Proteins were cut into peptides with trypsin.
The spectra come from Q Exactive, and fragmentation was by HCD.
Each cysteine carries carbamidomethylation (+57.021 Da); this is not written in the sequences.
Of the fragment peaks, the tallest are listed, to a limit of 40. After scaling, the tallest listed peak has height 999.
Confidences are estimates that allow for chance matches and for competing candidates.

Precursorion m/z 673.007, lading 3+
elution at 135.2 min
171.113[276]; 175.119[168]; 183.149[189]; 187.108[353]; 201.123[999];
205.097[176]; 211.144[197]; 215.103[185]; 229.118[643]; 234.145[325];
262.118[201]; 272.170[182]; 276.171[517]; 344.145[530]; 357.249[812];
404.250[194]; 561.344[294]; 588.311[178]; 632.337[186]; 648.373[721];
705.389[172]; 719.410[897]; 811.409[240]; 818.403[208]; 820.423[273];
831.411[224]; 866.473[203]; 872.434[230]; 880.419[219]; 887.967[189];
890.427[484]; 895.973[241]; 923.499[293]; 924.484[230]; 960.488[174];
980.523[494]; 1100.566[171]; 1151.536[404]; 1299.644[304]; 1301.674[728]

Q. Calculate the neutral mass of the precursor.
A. Using (m/z − 1.00728) × 3, the mass is 2015.999 Da.

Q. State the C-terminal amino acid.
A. Lysine, K.

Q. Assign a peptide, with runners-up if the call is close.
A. KEFNLEEFGGFASGFPIK
Conf.: firm

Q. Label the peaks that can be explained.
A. 357.249 [y3], 561.344 [y5], 648.373 [y6], 719.410 [y7], 866.473 [y8], 923.499 [y9], 980.523 [y10], 632.337 [b5], 890.427 [b7], 1151.536 [b10], 262.118 [internal FGG]

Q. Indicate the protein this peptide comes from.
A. Phosphoribosylformylglycinamidine cyclo-ligase (purM, O66968), residues 27 to 44.

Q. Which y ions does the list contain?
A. y3, y5, y6, y7, y8, y9 and y10.